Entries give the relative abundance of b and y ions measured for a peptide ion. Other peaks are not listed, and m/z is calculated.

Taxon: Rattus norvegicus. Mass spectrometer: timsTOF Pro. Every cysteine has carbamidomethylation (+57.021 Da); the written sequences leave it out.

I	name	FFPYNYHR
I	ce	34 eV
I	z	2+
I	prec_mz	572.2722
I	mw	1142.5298
295.144;100 <b2>
849.400;96 <y6>
475.241;95 <y3>
589.284;58 <y4>
752.347;54 <y5>
832.366;19 <b6>
END

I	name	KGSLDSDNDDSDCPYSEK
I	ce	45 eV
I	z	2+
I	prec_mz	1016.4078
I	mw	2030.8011
1531.549;100 <y13>
703.326;95 <b7>
623.304;92 <y5>
501.267;83 <b5>
783.334;68 <y6>
1249.481;44 <b12>
END

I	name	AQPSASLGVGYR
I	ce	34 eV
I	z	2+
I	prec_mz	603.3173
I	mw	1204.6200
1006.532;100 <y10>
909.479;54 <y9>
551.294;36 <y5>
664.378;29 <y6>
822.447;28 <y8>
811.431;26 <b9>
395.204;25 <y3>
751.410;23 <y7>
200.103;19 <b2>
712.362;16 <b8>
655.341;10 <b7>
455.225;4 <b5>
END

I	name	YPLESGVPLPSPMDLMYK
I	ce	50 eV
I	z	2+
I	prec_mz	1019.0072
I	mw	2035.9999
590.282;100 <b5>
956.509;81 <b9>
1291.642;79 <y11>
310.176;71 <y2>
554.301;70 <y4>
647.304;68 <b6>
261.123;64 <b2>
669.328;53 <y5>
746.372;52 <b7>
897.421;43 <y7>
1534.764;42 <y14>
1194.590;41 <y10>
1081.506;34 <y9>
1140.594;30 <b11>
503.250;21 <b4>
1053.562;19 <b10>
END

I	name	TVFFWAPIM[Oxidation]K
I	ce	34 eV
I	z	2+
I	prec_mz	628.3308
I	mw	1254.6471
504.285;100 <y4>
575.322;96 <y5>
761.401;92 <y6>
1055.538;56 <y8>
908.470;37 <y7>
495.260;34 <b4>
681.340;30 <b5>
294.148;29 <y2>
348.192;28 <b3>
201.123;28 <b2>
752.377;18 <b6>
849.429;15 <b7>
END

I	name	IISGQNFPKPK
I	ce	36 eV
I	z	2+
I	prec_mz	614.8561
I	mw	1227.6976
469.313;100 <y4>
1002.537;92 <y9>
244.166;81 <y2>
858.483;80 <y7>
915.505;73 <y8>
1115.621;69 <y10>
616.382;59 <y5>
730.425;39 <y6>
END